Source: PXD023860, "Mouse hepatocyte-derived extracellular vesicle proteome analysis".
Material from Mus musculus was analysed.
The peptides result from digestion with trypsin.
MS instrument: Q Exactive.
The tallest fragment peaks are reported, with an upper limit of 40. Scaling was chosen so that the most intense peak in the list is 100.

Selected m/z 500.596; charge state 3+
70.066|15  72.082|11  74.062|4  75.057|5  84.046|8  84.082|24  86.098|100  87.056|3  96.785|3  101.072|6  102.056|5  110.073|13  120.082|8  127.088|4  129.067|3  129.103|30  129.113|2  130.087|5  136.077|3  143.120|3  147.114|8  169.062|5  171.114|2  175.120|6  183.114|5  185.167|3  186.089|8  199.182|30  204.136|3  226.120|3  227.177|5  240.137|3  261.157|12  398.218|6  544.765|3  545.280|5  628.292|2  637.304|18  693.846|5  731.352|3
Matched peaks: 86.098 immonium L/I, 129.103 y1-H2O, 199.182 a2, 84.082 immonium K-NH3, 637.304 y12²⁺, 110.073 immonium H, 261.157 y3, 120.082 immonium F, 147.114 y1, 84.046 immonium Q-NH3, 186.089 internal-GQ, 101.072 immonium Q, 398.218 y4, 130.087 y1-NH3, 693.846 y13²⁺, 227.177 b2, 74.062 y1²⁺, 731.352 y7, 204.136 y2, 544.765 y10²⁺, 87.056 immonium N, 143.120 internal-IG-CO, 628.292 y12-H2O²⁺, 171.114 internal-IG
Peptide call: LIGQNDKADFHGGK
Confidence: near certain, 99%
Mods: none
Molecular formula: C65H102N20O21
Intensity explained: 80%
Bond coverage: 8 of 13
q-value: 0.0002
Protein match: Alpha-2-antiplasmin (Serpinf2, Q61247)
Position in protein: 455-468